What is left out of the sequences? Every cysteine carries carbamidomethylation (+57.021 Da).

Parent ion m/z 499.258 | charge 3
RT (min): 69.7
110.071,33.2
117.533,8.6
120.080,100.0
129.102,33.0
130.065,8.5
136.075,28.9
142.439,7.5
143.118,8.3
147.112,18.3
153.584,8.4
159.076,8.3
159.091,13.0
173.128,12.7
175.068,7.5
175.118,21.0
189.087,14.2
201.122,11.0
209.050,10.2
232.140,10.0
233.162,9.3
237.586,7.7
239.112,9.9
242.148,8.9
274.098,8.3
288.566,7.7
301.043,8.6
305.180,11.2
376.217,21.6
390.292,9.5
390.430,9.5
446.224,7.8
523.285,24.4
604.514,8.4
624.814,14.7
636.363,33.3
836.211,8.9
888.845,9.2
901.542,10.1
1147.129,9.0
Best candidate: DTVASGESILFAGTK
ID confidence: probable, 90%
Elemental formula: C65H106N16O24 | Matched intensity: 43% | Bond coverage: 5 of 14 | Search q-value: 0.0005 | Protein's organism: Nitrospira moscoviensis | Measured neutral mass: 1494.752 Da
Peak annotations: 147.11 y1, 305.18 y3, 376.22 y4, 523.29 y5, 636.36 y6, 129.10 y1-H2O, 189.09 a2, 120.08 F immonium

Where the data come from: In terms of species, the sample is from Nitrospira moscoviensis. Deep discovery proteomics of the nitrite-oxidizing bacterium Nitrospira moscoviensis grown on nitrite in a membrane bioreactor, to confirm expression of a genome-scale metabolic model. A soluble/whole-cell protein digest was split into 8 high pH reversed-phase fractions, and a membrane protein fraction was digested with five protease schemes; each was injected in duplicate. Conditions of this sample: run type: fraction series; strain: M-1; genome: NZ_CP011801.1; material: cells; medium: NOB mineral salts medium with nitrite; setting: membrane bioreactor, steady state; extract: soluble protein fraction, high pH reversed-phase fractionated; fraction: high pH fraction 8. Enzyme used for proteolysis: trypsin. Spectrometer: Q Exactive.